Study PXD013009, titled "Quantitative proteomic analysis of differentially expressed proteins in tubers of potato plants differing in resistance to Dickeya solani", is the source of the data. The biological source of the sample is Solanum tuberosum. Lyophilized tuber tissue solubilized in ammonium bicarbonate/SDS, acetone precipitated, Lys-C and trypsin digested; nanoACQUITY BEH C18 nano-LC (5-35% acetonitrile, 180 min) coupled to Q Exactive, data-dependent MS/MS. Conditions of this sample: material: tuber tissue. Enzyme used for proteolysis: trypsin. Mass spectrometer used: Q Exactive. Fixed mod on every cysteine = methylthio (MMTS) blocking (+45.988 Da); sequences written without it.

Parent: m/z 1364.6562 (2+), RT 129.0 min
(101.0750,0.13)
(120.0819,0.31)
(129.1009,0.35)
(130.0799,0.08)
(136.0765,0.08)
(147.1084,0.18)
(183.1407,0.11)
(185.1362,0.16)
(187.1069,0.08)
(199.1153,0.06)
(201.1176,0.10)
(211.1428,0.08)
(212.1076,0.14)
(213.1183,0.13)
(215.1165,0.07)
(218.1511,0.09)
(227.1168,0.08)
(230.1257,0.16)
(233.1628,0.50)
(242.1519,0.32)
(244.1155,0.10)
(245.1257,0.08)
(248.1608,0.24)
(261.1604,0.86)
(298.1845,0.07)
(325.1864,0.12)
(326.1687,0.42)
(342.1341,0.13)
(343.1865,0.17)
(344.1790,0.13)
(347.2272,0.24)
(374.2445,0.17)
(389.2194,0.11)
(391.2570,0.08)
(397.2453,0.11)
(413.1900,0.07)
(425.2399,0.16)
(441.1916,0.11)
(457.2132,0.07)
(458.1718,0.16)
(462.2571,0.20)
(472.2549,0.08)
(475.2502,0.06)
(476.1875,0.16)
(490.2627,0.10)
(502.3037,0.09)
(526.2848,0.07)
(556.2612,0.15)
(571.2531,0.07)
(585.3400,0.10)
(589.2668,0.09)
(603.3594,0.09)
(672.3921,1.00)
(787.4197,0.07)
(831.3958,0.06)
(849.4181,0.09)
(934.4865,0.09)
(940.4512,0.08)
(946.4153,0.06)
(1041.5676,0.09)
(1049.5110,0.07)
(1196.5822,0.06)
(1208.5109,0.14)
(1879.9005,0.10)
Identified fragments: y2 (248.1608), y3 (347.2272), y4 (462.2571), y6 (672.3921), y7 (787.4197), y8 (934.4865), y9 (1049.5110), y10 (1196.5822), y16 (1879.9005), y16++ (940.4512), b2 (261.1604), b3 (374.2445), b4 (502.3037), b7 (849.4181), y1-H2O (129.1009), b5-H2O (585.3400), a2 (233.1628), int. PL (211.1428), int. IQ (242.1519), int. DPL (326.1687), int. FIQ (389.2194), int. PLDV (425.2399), int. FIQT (490.2627), int. PLDVT (526.2848), immonium F (120.0819)
Sequence: LFIQTMDPEDVDKFDFDPLDVTK
Reliability: 99%
Chemical formula: C124H186N26O41S | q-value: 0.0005 | Order not shown by the fragments: L1-F2, T5-D7, P8-K13, P18-L19, T22-K23